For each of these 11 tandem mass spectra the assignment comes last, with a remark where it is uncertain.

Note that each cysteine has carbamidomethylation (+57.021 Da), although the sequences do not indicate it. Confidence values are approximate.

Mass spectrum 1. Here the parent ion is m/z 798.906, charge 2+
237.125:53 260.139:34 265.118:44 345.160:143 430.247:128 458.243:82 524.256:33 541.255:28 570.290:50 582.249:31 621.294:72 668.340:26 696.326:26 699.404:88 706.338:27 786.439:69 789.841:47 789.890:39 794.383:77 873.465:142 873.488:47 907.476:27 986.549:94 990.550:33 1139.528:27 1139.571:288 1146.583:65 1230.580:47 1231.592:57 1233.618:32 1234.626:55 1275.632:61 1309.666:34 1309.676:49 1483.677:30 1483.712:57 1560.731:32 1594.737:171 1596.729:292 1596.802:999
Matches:
- TYVSCLSSPLSGPTK [very high]
Calculated mass: 1595.7865 Da
Intensity explained: 43%
Precursor neutral mass: 1595.797 Da
Marked peaks: a2 = 237.125; b2 = 265.118; y7 = 699.404; y8 = 786.439; precursor-H2O^2 = 789.890; y9 = 873.465; y10 = 986.549; y11 = 1146.583; y12 = 1233.618; precursor = 1596.802

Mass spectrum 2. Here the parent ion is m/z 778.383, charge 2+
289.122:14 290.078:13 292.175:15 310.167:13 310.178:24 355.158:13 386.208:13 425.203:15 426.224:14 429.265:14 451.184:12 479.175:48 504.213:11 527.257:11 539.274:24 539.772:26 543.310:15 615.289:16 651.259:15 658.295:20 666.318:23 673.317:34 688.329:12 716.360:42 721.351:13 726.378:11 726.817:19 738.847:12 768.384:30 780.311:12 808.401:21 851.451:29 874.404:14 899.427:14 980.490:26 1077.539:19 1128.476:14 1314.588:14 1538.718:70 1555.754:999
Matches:
- KLSVDNNTSATDYK [high]
Calculated mass: 1554.7526 Da
Intensity explained: 8%
Precursor neutral mass: 1554.751 Da
Marked peaks: y2 = 310.178; b7^2 = 386.208; y3 = 425.203; b5 = 543.310; b12-NH3^2 = 615.289; y6-H2O = 666.318; y8 = 899.427; y10 = 1128.476; y12 = 1314.588

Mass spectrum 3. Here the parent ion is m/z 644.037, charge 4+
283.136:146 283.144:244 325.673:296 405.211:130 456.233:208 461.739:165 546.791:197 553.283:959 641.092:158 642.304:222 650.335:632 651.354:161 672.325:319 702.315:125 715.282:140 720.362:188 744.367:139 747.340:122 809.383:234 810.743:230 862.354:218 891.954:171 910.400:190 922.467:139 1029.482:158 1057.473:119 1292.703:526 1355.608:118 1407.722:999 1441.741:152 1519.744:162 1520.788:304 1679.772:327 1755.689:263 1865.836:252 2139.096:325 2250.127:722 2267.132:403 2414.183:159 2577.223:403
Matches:
- DSGYGDIWCPDRGEFPAPPGSHR [high]
Calculated mass: 2572.1190 Da
Intensity explained: 28%
Precursor neutral mass: 2572.119 Da
Marked peaks: y6^2 = 325.673; y4 = 456.233; y5 = 553.283; y6 = 650.335; y14 = 1519.744; y15 = 1679.772; b15 = 1755.689; y16 = 1865.836

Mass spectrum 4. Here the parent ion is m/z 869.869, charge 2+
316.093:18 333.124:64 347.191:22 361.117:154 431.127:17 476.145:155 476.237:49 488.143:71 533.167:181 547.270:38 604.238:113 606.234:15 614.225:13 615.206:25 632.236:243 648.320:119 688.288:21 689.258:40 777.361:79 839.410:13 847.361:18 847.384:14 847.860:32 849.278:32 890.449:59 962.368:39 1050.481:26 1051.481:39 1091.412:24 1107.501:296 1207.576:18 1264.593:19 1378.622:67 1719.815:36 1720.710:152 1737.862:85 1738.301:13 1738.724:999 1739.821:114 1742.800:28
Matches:
- EENCCLNTELEEAK [low]
Precursor neutral mass: 1737.723 Da
Marked peaks: y3 = 347.191; y4 = 476.237; b4 = 533.167; precursor = 1738.724

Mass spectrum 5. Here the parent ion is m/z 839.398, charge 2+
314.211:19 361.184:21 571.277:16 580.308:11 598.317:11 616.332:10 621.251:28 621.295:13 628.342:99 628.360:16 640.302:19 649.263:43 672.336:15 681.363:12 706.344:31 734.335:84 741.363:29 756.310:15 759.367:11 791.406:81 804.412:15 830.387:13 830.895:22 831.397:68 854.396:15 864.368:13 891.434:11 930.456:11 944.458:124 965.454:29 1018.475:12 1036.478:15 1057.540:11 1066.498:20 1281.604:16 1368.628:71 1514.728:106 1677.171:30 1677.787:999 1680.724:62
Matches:
- YPSGSEIPVVEDEEK [high]
Calculated mass: 1676.7781 Da
Intensity explained: 66%
Precursor neutral mass: 1676.781 Da
Marked peaks: b6 = 621.251; y5 = 649.263; a7 = 706.344; b7 = 734.335; precursor-H2O^2 = 830.387; precursor-H2O^2 13C = 830.895; b9 = 930.456; y8 = 944.458; y9 = 1057.540; y14 = 1514.728; precursor = 1677.787

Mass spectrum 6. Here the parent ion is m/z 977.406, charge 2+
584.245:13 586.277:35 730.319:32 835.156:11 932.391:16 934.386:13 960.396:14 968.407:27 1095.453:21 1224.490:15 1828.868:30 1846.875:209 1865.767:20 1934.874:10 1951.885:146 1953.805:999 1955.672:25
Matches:
- SPGSSWQEYGSSDPCGPR [low]
Precursor neutral mass: 1952.797 Da
Marked peaks: b6-H2O = 584.245; y5 = 586.277; b7 = 730.319; y9 = 932.391; precursor-H2O^2 = 968.407; y10 = 1095.453; y11 = 1224.490; precursor = 1953.805

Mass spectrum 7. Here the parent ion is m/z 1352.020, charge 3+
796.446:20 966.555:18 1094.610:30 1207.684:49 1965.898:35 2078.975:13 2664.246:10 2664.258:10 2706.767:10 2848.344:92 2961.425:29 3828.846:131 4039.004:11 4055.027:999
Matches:
- IIPTLEEGLQLPSPTATSQLPLKSDAVECLNYQHYK [low]
Precursor neutral mass: 4053.038 Da
Marked peaks: b7 = 796.446; b9 = 966.555; b10 = 1094.610; b11 = 1207.684

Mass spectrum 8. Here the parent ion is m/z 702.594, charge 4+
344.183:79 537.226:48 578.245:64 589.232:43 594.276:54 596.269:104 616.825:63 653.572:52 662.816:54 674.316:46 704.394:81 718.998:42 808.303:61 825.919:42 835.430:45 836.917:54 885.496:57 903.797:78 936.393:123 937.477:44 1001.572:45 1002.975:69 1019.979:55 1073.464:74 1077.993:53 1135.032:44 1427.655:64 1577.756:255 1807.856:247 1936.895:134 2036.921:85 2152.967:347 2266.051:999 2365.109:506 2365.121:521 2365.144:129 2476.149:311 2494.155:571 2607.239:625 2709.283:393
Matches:
- VTLEVIDTEHLEELLHKDDDGDGSK [high]
Calculated mass: 2806.3509 Da
Intensity explained: 63%
Precursor neutral mass: 2806.347 Da
Marked peaks: internal-TLE = 344.183; y10^2 = 537.226; y6 = 578.245; b11-H2O^2 = 616.825; y8 = 808.303; y9 = 936.393; y10 = 1073.464; y16 = 1807.856; y17 = 1936.895; y19 = 2152.967; y20 = 2266.051; y21 = 2365.121; y22-H2O = 2476.149; y22 = 2494.155; y23 = 2607.239

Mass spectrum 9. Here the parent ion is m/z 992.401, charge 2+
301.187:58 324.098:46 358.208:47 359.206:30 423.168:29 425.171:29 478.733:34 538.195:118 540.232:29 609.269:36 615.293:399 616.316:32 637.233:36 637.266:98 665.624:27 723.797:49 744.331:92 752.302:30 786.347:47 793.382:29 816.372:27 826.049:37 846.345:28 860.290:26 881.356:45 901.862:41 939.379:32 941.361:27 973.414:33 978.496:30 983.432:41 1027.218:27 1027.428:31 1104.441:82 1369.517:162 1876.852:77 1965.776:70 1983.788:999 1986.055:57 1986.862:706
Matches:
- YCVDVNECEAEPCGPGK [very high]
Calculated mass: 1982.7808 Da
Intensity explained: 58%
Precursor neutral mass: 1982.787 Da
Marked peaks: y3 = 301.187; b2 = 324.098; y4 = 358.208; b3 = 423.168; b4 = 538.195; a5 = 609.269; y6 = 615.293; b5 = 637.266; y13^2 = 723.797; y7 = 744.331; y16-H2O^2 = 901.862; y10 = 1104.441; b11 = 1369.517; precursor = 1983.788

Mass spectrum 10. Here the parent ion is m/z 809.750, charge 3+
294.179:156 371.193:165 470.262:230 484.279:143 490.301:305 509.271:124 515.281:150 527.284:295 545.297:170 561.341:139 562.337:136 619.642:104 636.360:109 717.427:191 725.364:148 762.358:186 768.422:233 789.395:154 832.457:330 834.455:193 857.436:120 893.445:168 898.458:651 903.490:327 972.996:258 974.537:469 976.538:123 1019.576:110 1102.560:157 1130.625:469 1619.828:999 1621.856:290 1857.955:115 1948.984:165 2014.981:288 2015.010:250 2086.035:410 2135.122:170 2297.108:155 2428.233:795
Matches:
- LDLAASAAHTFFVANPTHLQM(+15.99)R [high]
Calculated mass: 2426.2165 Da
Intensity explained: 24%
Precursor neutral mass: 2426.228 Da
Marked peaks: b5 = 484.279; y5-CH4SO = 636.360; y13^2 = 789.395; y7-CH4SO = 834.455; y15^2 = 893.445; y7 = 898.458; y18 = 2014.981; y19 = 2086.035; y20-CH4SO = 2135.122; y21-NH3 = 2297.108

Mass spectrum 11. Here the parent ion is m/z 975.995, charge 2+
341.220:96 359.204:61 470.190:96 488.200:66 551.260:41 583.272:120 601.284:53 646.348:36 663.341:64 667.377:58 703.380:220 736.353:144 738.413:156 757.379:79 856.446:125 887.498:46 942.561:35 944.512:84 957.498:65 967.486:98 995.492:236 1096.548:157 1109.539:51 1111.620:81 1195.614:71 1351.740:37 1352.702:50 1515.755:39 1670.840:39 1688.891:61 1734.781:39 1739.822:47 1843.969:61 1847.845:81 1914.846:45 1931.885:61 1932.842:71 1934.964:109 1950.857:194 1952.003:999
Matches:
- DFLSNETSLGAIGSSLPSR [high]
Calculated mass: 1949.9694 Da
Intensity explained: 15%
Precursor neutral mass: 1949.975 Da
Marked peaks: y3 = 359.204; y6 = 646.348; y7 = 703.380; y9 = 887.498; y10 = 944.512; precursor-NH3^2 = 967.486; y17-H2O = 1670.840; y17 = 1688.891

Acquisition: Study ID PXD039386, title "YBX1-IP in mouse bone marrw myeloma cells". This one is from Mus musculus. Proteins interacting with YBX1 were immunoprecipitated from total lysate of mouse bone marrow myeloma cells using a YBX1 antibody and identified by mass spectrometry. Experimental condition: material: bone marrow myeloma cells; treatment: immunoprecipitation with anti-YBX1 antibody; extract: YBX1 immunoprecipitate, in-gel trypsin digest. Digestion protease: trypsin. Spectra were recorded on Q Exactive HF using CID fragmentation.